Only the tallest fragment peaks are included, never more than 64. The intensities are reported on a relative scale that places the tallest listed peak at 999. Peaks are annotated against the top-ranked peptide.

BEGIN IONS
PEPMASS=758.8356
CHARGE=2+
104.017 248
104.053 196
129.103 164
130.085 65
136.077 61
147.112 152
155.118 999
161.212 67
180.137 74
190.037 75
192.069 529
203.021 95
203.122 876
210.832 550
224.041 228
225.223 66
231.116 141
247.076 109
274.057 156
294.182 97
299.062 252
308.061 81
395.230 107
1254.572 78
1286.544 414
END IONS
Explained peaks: no assignments
Putative peptide: unidentified

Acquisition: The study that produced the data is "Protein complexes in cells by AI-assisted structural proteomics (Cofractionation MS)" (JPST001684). organism=Bacillus subtilis subsp. subtilis str. 168. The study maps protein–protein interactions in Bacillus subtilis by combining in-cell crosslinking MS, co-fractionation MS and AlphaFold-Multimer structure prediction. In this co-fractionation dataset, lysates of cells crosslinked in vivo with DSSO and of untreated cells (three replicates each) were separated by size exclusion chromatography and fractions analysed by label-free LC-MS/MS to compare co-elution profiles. Sample details: strain: 168. The proteins underwent trypsin digestion. Instrument for these spectra: Q Exactive.